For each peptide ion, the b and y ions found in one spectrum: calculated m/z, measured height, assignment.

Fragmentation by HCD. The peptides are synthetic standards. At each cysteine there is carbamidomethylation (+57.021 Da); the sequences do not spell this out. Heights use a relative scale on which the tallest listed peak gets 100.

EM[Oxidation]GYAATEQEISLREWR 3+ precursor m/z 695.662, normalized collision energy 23
```
175.119(1) <y1>
277.085(7) <b2>
361.198(5) <y2>
423.733(3) <y6++>
480.275(2) <y7++>
497.170(1) <b4>
544.796(1) <y8++>
608.825(6) <y9++>
673.347(16) <y10++>
723.870(50) <y11++>
759.389(89) <y12++>
794.908(100) <y13++>
876.439(10) <y14++>
904.950(67) <y15++>
```

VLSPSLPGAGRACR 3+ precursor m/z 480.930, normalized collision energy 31
```
175.119(3) <y1>
213.160(18) <b2>
300.192(4) <b3>
374.188(1) <y7++>
406.187(1) <y3>
422.714(29) <y8++>
479.256(8) <y9++>
522.772(24) <y10++>
562.288(2) <y4>
571.298(59) <y11++>
614.814(100) <y12++>
619.309(1) <y5>
671.356(11) <y13++>
747.368(1) <y7>
844.421(4) <y8>
957.505(1) <y9>
1044.537(1) <y10>
```

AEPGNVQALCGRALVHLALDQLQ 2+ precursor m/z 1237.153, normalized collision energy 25
```
260.160(3) <y2>
616.330(5) <y5>
687.367(13) <y6>
696.331(4) <b7>
800.451(6) <y7>
837.431(10) <b16++>
880.452(4) <b9>
893.973(12) <b17++>
929.491(18) <b18++>
937.510(28) <y8>
953.520(5) <y17++>
986.033(16) <b19++>
1036.579(9) <y9>
1040.483(4) <b10>
1043.547(48) <b20++>
1060.076(5) <y19++>
1107.576(41) <b21++>
1137.113(100) <y21++>
1164.118(61) <b22++>
1437.727(7) <b14>
1536.795(20) <b15>
1593.853(7) <y14>
1673.854(7) <b16>
1786.938(8) <b17>
1857.975(7) <b18>
1906.033(4) <y17>
```

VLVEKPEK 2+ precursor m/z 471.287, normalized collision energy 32
```
147.113(19) <y1>
213.160(100) <b2>
276.155(5) <y2>
365.211(18) <y6++>
373.208(50) <y3>
421.753(20) <y7++>
501.303(13) <y4>
630.346(30) <y5>
729.414(82) <y6>
842.498(21) <y7>
```

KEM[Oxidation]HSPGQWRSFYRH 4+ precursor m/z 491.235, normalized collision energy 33
```
156.077(45) <y1>
237.119(3) <y5+++>
238.124(1) <y3++>
271.623(19) <b4++>
312.178(1) <y2>
315.139(12) <b5++>
393.865(1) <y8+++>
405.180(2) <b3>
433.225(3) <y6++>
445.223(29) <y10+++>
474.234(5) <y11+++>
475.241(5) <y3>
519.920(3) <y12+++>
542.239(17) <b4>
568.932(2) <y13+++>
590.294(18) <y8++>
602.955(1) <b14+++>
618.805(36) <y9++>
622.310(2) <y4>
629.271(3) <b5>
667.331(100) <y10++>
709.342(4) <y5>
710.847(17) <y11++>
779.377(2) <y12++>
```

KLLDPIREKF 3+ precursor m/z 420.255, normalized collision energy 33
```
166.086(30) <y1>
242.186(5) <b2>
294.181(4) <y2>
346.708(1) <y5++>
355.270(3) <b3>
395.235(100) <y6++>
423.224(2) <y3>
452.748(11) <y7++>
470.297(16) <b4>
483.293(2) <b8++>
509.290(8) <y8++>
565.832(5) <y9++>
567.350(1) <b5>
579.325(19) <y4>
692.409(20) <y5>
789.462(89) <y6>
904.489(32) <y7>
965.578(5) <b8>
1017.573(6) <y8>
```

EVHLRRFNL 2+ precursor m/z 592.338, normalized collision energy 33
```
132.102(12) <y1>
229.118(6) <b2>
366.177(32) <b3>
396.235(16) <b6++>
469.770(100) <b7++>
478.283(38) <y7++>
526.791(42) <b8++>
549.314(17) <y4>
938.532(43) <b7>
```

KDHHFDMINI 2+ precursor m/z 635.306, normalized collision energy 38
```
132.102(64) <y1>
244.129(34) <b2>
246.145(78) <y2>
381.188(31) <b3>
390.675(100) <b6++>
456.195(51) <b7++>
512.737(8) <b8++>
518.247(38) <b4>
665.315(20) <b5>
780.342(65) <b6>
911.383(64) <b7>
1024.467(18) <b8>
1138.510(8) <b9>
```

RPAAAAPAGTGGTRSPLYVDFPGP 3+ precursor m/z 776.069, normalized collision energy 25
```
116.071(10) <y1>
173.092(11) <y2>
270.145(80) <y3>
417.213(4) <y4>
432.738(1) <b10++>
618.334(2) <b14++>
661.850(4) <b15++>
766.918(12) <b17++>
782.394(1) <y15++>
794.372(1) <y7>
848.450(13) <b18++>
897.984(12) <b19++>
955.498(74) <b20++>
1029.032(100) <b21++>
1106.069(8) <b23++>
```

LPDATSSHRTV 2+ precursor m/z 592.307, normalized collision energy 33
```
211.144(5) <b2>
219.134(1) <y2>
326.171(9) <b3>
343.683(1) <y6++>
375.235(5) <y3>
394.206(2) <y7++>
397.208(6) <b4>
429.725(10) <y8++>
483.244(2) <b9++>
487.239(9) <y9++>
498.256(1) <b5>
512.294(8) <y4>
533.767(3) <b10++>
535.765(100) <y10++>
599.326(11) <y5>
686.358(28) <y6>
787.406(31) <y7>
809.379(1) <b8>
858.443(29) <y8>
973.470(48) <y9>
1070.522(16) <y10>
```

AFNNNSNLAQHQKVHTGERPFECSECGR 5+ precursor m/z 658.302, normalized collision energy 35
```
175.119(14) <y1>
219.113(33) <b2>
232.140(5) <y2>
333.156(5) <b3>
392.171(28) <y3>
521.214(7) <y4>
571.224(5) <y9++>
574.576(13) <y14+++>
608.246(14) <y5>
649.274(15) <y10++>
650.297(7) <y16+++>
738.669(36) <y18+++>
742.306(47) <y12++>
768.276(18) <y6>
781.355(8) <y19+++>
792.830(86) <y13++>
805.034(38) <y20+++>
842.729(17) <y21+++>
861.360(100) <y14++>
875.401(8) <b8>
880.743(12) <y22+++>
897.319(5) <y7>
909.754(13) <y23+++>
910.894(48) <y15++>
946.438(3) <b9>
947.768(4) <y24+++>
974.941(59) <y16++>
1038.971(40) <y17++>
1107.500(27) <y18++>
1141.440(24) <y9>
1171.529(8) <y19++>
1207.048(7) <y20++>
```